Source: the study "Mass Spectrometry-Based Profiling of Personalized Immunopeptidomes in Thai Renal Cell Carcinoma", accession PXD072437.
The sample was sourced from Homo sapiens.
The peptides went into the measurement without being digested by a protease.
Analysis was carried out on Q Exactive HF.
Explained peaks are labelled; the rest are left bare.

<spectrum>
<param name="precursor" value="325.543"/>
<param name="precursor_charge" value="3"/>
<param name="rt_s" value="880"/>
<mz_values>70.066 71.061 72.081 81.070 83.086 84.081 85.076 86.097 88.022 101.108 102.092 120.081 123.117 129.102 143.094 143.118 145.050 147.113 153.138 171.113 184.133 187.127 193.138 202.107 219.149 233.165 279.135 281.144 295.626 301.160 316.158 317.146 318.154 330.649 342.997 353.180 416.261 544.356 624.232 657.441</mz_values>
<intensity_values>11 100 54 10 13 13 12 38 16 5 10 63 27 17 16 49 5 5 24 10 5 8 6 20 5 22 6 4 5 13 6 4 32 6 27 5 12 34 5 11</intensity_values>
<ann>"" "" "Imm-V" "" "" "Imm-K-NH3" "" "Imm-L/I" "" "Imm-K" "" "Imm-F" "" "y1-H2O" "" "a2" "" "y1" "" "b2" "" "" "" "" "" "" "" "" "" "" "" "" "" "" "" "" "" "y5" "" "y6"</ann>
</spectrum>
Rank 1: AVFLGLARK
Posterior probability: 95%
Mods: none
Molecular formula: C46H79N13O10
Cleavages seen: 4 of 8
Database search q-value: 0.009
From protein: Farnesyl pyrophosphate synthase (FDPS, P14324)
Taxon: Homo sapiens
Order not fixed by the main ion series: A1-V2, G5-R8